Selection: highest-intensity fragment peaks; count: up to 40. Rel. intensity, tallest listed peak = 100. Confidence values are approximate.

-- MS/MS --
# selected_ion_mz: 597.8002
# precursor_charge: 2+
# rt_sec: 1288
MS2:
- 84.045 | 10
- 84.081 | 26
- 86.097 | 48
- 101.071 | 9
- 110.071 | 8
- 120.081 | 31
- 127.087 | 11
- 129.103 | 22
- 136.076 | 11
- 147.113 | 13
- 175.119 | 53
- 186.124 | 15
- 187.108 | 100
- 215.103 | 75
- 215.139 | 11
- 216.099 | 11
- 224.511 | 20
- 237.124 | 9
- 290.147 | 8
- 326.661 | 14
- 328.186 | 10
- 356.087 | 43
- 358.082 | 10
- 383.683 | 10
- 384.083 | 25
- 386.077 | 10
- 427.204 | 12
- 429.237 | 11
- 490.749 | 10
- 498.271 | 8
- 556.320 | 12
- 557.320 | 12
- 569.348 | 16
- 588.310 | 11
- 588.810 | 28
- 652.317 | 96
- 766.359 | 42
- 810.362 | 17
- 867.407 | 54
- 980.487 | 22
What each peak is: 175.119 = y1, 290.147 = y2, 427.204 = y3, 652.317 = y5, 326.661 = y5^2+, 766.359 = y6, 383.683 = y6^2+, 867.407 = y7, 980.487 = y8, 490.749 = y8^2+, 215.103 = b2, 328.186 = b3, 429.237 = b4, 187.108 = a2, 215.139 = int(LT), 216.099 = int(TN), 84.045 = immonium Q-17, 86.097 = immonium L/I, 101.071 = immonium Q, 110.071 = immonium H
Best hit: DVLTNPQHDR
Match probability: 99%
PTMs: none; Formula: C49H79N17O18; Precursor error: +5.8 ppm; Explained intensity: 64%; Bond coverage: 7 of 9; Residues whose order the peaks leave open: D1-V2, P6-Q7

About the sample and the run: This sample is of Streptomyces peucetius subsp. caesius origin. Enzyme: trypsin. Spectra were acquired by HCD fragmentation; the instrument was Q Exactive HF.